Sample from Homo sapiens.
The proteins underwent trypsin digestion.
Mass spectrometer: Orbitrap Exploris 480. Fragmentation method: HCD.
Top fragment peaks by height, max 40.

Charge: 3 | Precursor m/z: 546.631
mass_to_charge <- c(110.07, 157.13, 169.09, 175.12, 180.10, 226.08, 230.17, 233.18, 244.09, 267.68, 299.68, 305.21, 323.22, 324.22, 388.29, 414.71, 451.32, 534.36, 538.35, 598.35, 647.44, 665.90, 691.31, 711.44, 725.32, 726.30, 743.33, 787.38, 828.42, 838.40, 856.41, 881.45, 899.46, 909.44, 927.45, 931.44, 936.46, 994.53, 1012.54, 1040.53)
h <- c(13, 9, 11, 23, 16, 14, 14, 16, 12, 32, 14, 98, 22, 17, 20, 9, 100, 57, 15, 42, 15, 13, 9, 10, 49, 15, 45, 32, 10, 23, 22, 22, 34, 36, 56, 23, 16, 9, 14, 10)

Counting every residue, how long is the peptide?
Its length is 11 residues.

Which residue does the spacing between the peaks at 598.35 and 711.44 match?
The gap comes to 113.09. The residue that fits is leucine or isoleucine (L/I), residue mass 113.08.

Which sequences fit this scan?
1. ENLDRDIALM[+15.9949]K[+304.2071] (prob. 0.99)

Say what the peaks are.
y1 (451.32), y2 (598.35), y2 2+ (299.68), y3 (711.44), b2 (244.09), b6 (743.33), b7 (856.41), b8 (927.45), b9 (1040.53), y2-CH4SO (534.36), y2-CH4SO 2+ (267.68), y3-CH4SO (647.44), b2-H2O (226.08), b6-H2O (725.32), b6-NH3 (726.30), b7-H2O (838.40), b8-H2O (909.44), a7 (828.42), a8 (899.46), a9 (1012.54), cleaved tag (305.21)

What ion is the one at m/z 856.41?
The peak at m/z 856.41 is the ion b7, which here means the first 7 residues (ENLDRDI), charge 1+.

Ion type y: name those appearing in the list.
y1, y2 and y3.

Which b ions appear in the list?
b2, b6, b7, b8 and b9.